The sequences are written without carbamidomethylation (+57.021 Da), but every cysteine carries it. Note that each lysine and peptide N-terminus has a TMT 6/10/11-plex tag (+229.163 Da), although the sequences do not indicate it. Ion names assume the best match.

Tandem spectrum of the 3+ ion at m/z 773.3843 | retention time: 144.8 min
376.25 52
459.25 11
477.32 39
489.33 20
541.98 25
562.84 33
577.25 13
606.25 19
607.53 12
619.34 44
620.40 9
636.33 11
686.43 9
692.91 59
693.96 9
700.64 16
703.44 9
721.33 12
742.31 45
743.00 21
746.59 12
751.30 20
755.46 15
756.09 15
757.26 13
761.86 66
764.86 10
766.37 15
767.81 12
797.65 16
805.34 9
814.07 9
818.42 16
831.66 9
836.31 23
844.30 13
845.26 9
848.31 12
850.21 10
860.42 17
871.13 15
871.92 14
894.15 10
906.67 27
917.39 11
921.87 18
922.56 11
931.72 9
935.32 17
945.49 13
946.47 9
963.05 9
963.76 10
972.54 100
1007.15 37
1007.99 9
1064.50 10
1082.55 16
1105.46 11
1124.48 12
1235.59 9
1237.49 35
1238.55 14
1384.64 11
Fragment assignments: 1007.15: b16^2, 577.25: y5, 636.33: b9^2, 686.43: b4, 814.07: b12^2, 1235.59: y11, 805.34: y7
Match: ETPQ[Deamidated]FLHMGEIIDGVDMR, 80% / something unlisted, 20%
Precursor neutral mass: 2317.131 Da

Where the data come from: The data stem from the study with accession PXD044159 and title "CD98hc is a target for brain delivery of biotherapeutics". The sample comes from Homo sapiens. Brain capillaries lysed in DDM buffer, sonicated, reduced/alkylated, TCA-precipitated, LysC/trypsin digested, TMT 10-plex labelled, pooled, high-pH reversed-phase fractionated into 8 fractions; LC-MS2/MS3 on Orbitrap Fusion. Digestion: trypsin. Recorded with CID fragmentation (instrument: Orbitrap Fusion). Fragments were measured at unit resolution, so match them within 0.5 m/z.